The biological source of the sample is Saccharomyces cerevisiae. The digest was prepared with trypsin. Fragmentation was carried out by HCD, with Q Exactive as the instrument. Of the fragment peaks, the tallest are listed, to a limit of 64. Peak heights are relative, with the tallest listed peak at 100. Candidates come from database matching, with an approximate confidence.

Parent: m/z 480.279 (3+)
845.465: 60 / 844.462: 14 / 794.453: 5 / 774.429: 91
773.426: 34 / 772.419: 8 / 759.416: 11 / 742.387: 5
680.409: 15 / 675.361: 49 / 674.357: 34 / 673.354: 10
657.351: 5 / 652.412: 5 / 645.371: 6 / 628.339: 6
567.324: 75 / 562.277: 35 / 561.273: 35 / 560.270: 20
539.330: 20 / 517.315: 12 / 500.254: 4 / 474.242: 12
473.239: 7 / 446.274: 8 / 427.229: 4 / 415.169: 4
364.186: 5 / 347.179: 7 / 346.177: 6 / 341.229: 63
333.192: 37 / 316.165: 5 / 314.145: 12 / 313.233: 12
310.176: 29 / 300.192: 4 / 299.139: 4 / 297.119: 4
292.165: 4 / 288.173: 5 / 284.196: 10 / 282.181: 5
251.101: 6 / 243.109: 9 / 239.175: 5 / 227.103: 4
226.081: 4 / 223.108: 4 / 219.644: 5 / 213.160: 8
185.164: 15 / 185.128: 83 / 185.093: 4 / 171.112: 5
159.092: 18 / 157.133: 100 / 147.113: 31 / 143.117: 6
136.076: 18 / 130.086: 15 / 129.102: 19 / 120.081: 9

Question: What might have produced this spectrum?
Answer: RLAPELNQAIWK
Match confidence: 99%
Competing matches: nothing close

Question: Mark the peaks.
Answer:
147.113	y1
333.192	y2
446.274	y3
517.315	y4
645.371	y5
759.416	y6
341.229	b3
219.644	b4^2
567.324	b5
680.409	b6
794.453	b7
129.102	y1-18
130.086	y1-17
316.165	y2-17
628.339	y5-17
742.387	y6-17
313.233	a3
539.330	a5
652.412	a6
282.181	LAP internal
314.145	NQA internal
427.229	LNQA internal
159.092	imm W

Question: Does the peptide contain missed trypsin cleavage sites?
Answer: Count: 1. Location: after R1.

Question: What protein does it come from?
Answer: Large ribosomal subunit protein eL31A (RPL31A, P0C2H8), residues 50 to 61 (shared; other genes: 1).

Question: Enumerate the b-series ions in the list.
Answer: b3, b4, b5, b6 and b7.

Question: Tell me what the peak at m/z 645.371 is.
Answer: m/z: 645.371 | Ion: y5 | Description: the last 5 residues (QAIWK), charge 1+